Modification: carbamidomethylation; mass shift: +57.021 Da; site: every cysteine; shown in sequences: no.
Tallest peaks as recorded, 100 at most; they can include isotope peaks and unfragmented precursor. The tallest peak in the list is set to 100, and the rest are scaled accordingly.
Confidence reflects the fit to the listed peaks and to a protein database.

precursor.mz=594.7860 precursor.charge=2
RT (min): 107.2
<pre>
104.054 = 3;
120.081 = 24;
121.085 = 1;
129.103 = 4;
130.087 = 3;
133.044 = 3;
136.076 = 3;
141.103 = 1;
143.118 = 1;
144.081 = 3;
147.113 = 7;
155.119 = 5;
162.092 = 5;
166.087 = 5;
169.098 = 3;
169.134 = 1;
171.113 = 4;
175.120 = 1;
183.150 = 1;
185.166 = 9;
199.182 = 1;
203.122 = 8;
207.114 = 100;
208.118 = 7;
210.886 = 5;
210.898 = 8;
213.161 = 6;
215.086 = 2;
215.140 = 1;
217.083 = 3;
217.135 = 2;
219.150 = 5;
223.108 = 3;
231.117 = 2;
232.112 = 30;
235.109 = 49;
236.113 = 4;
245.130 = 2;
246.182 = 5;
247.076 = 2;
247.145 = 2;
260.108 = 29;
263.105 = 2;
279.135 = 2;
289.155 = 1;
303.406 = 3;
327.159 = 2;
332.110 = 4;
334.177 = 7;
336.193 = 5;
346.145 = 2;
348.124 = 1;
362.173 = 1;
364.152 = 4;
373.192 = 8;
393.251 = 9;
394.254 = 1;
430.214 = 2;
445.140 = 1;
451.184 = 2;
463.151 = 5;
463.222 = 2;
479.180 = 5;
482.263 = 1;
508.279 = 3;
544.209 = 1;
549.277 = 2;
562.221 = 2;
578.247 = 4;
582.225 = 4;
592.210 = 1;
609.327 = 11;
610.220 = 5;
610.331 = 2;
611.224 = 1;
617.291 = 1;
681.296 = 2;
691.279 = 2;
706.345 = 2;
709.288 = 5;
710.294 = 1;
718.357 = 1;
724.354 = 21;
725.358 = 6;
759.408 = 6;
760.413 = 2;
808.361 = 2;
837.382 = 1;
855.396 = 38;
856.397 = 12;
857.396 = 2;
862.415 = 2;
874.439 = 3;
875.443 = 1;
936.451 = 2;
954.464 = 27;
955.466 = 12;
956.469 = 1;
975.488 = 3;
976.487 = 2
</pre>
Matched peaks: y1 at 147.113 | y2 at 246.182 | y3 at 393.251 | y4 at 508.279 | y5 at 609.327 | y6 at 724.354 | y7 at 855.396 | y8 at 954.464 | b2 at 235.109 | b3 at 334.177 | b6 at 681.296 | y1-18 at 129.103 | y1-17 at 130.087 | y6-18 at 706.345 | y7-18 at 837.382 | y8-18 at 936.451 | a2 at 207.114 | internal-VM-28 at 203.122 | internal-DT at 217.083 | internal-FV-28 at 219.150 | internal-VM at 231.117 | internal-MD at 247.076 | internal-FV at 247.145 | internal-DF at 263.105 | internal-DTD at 332.110 | internal-VMD at 346.145 | internal-MDT at 348.124 | internal-DFV at 362.173 | internal-TDF at 364.152 | internal-MDTD at 463.151 | internal-TDFV at 463.222 | internal-DTDF at 479.180 | Imm-M at 104.054 | Imm-F at 120.081 | Imm-F isotope at 121.085 | a2 isotope at 208.118 | b2 isotope at 236.113 | y3 isotope at 394.254 | y5 isotope at 610.331 | y6 isotope at 725.358 | y7 isotope at 856.397 | y7 2nd isotope at 857.396 | y8 isotope at 955.466 | y8 2nd isotope at 956.469
Candidate: SFVMDTDFVK
Certainty: 99%
Other contenders: none
Mods: none
Calculated mass: 1187.5533 Da
Precursor error: +3.5 ppm
Intensity explained: 66%
Cleavages seen: 8 of 9
Protein: Trifunctional enzyme subunit alpha, mitochondrial (Mtpalpha, Q9V397)
Species: Drosophila melanogaster
Measured neutral mass: 1187.557 Da
Peptide ends: one end was not made by the enzyme

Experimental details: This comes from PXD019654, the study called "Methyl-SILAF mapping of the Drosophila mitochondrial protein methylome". The sample was prepared from Drosophila melanogaster. The study maps mitochondrial protein methylation in Drosophila larvae using stable isotope labelling of amino acids in flies (methyl-SILAF) on holidic food. These runs appear to test whether folate species contribute methyl groups to proteins: larvae were fed heavy-labelled serine and total lysates were compared with a background run. Protease used: trypsin. Frag. method: HCD.